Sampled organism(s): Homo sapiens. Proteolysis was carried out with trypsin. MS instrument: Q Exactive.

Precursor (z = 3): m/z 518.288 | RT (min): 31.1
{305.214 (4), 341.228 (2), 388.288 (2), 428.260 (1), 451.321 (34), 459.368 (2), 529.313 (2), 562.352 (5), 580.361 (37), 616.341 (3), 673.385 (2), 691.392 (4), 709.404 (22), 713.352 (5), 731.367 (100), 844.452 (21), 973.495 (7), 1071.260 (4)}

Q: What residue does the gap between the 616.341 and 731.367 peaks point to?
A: The peaks are 115.026 apart, matching aspartate (D) with residue mass 115.027.

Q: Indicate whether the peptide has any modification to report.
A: The answer is yes: a TMTpro tag on K11.

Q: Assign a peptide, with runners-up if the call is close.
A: RLASTSDIEEK[+304.2071]
Certainty: very strong, 99%
Lower-ranked matches: none close

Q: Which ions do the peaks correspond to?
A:
tag ion 305.21
b3 341.23
b4 428.26
y1 451.32
b5 529.31
y2-H2O 562.35
y2 580.36
b6 616.34
y3-H2O 691.39
y3 709.40
b7-H2O 713.35
b7 731.37
b8 844.45
b9 973.50

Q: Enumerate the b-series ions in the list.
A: b3, b4, b5, b6, b7, b8 and b9.

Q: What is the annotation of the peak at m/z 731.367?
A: The signal at m/z 731.367 is annotated b7: the first 7 residues (RLASTSD), charge 1+.

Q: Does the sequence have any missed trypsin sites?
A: Missed after R1; count 1.